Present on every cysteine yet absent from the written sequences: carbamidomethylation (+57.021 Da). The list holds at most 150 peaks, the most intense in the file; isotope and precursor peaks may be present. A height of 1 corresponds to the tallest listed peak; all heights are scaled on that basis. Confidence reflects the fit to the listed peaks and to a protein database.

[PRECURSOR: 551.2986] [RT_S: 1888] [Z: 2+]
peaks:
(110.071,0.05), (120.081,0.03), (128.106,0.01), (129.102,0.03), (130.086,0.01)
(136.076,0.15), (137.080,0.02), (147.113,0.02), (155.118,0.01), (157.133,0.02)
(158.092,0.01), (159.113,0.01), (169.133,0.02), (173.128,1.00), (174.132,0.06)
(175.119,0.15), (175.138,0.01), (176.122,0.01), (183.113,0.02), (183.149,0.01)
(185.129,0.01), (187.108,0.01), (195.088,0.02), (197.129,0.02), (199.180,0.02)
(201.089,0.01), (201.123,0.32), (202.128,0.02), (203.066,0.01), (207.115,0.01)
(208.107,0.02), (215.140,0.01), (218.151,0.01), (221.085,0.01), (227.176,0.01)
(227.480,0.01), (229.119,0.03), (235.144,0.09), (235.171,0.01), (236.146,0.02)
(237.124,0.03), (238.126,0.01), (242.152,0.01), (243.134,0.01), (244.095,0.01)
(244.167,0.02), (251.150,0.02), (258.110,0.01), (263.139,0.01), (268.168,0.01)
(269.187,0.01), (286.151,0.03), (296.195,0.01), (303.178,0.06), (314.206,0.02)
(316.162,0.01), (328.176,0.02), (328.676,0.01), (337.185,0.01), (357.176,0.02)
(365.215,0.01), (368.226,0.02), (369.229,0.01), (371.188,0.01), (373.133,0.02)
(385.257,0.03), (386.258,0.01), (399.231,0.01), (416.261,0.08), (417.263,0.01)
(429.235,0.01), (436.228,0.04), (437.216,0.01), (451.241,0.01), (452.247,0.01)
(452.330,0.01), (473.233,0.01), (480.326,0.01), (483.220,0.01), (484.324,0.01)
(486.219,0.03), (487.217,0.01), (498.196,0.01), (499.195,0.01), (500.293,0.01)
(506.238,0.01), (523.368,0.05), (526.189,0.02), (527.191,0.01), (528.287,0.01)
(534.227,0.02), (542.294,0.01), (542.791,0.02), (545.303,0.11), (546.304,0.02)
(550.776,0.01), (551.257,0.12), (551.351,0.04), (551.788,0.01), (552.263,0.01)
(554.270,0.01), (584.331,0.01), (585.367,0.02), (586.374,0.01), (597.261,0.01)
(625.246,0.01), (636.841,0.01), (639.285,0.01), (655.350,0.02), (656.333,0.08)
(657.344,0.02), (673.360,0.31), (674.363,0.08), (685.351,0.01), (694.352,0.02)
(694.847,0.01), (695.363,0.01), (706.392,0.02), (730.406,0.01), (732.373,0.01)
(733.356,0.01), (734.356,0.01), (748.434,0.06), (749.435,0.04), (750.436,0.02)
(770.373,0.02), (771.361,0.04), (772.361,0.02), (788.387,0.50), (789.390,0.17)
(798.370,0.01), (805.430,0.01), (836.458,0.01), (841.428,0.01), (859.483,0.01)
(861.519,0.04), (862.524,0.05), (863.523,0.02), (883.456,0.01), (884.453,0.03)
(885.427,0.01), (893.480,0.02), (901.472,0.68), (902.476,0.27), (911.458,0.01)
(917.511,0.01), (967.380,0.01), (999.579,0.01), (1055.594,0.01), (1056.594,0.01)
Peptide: SILDQELQR
Confidence in the match: 99%
Formula: C46H80N14O17
Mass error: +0.1 ppm
Intensity explained: 70%
Cleavages seen: 7 of 8
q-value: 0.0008
Protein's organism: Bos taurus
Observed mass: 1100.583 Da
Assigned peaks:
158.092 → y1-17
173.128 → a2
174.132 → a2 isotope
175.119 → y1
176.122 → y1 isotope
183.113 → b2-18
199.180 → internal IL-28
201.123 → b2
202.128 → b2 isotope
215.140 → internal EL-28
227.176 → internal IL
229.119 → internal LD
243.134 → internal EL
244.095 → internal DQ
258.110 → internal QE
286.151 → y2-17
296.195 → b3-18
303.178 → y2
314.206 → b3
328.176 → y5-18^2+
328.676 → y5-18^2+ isotope
337.185 → y5^2+
357.176 → internal LDQ
373.133 → internal DQE
399.231 → y3-17
416.261 → y3
417.263 → y3 isotope
429.235 → b4
451.241 → y7^2+
486.219 → internal LDQE
542.294 → prec-18^2+
545.303 → y4
546.304 → y4 isotope
655.350 → y5-18
656.333 → y5-17
673.360 → y5
674.363 → y5 isotope
770.373 → y6-18
771.361 → y6-17
772.361 → y6-17 isotope
788.387 → y6
789.390 → y6 isotope
883.456 → y7-18
884.453 → y7-17
901.472 → y7
902.476 → y7 isotope

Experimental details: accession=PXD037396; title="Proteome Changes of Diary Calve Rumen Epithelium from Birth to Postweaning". Species of origin: Bos taurus. Sample details: strain: Holstein; material: rumen epithelium. Proteins were cut into peptides with trypsin. MS instrument: Q Exactive HF | fragmentation: HCD.